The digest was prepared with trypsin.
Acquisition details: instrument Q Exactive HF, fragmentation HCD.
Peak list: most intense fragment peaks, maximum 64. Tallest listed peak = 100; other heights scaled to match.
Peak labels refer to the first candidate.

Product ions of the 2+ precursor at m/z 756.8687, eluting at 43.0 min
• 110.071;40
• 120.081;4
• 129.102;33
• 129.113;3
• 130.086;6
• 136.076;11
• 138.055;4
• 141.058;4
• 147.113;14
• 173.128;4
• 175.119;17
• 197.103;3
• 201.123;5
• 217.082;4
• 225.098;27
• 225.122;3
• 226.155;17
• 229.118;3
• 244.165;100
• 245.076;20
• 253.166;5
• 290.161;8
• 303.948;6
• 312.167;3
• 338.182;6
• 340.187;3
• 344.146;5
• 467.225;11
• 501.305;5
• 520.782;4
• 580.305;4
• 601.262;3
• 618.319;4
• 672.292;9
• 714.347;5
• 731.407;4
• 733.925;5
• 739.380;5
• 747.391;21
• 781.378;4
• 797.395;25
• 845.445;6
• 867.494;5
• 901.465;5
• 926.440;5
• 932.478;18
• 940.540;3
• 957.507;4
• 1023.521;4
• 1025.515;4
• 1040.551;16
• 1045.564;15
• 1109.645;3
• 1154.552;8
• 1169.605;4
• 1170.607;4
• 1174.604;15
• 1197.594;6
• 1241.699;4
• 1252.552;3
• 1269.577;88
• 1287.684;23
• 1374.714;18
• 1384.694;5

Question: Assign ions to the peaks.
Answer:
y1: 147.113
y2: 244.165
y9: 1040.551
y9²⁺: 520.782
y10: 1169.605
b2: 245.076
b3: 344.146
b9: 1023.521
b10: 1154.552
b11: 1269.577
y1-H2O: 129.102
y1-NH3: 130.086
y2-H2O: 226.155
b11-NH3: 1252.552
a2: 217.082
imm R: 129.113
y10+i: 1170.607

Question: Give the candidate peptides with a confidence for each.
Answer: DEVEPPRISMDPK
Match confidence: confident
Probable second peptide in the scan: HSLELSNLTVQDR (2+), giving y1 175.119, b2 225.098, b3 338.182, b4 467.225, b5 580.305, y5 618.319, y6 731.407, y7 845.445, y8 932.478, y9 1045.564, y10 1174.604, y11 1287.684, y12 1374.714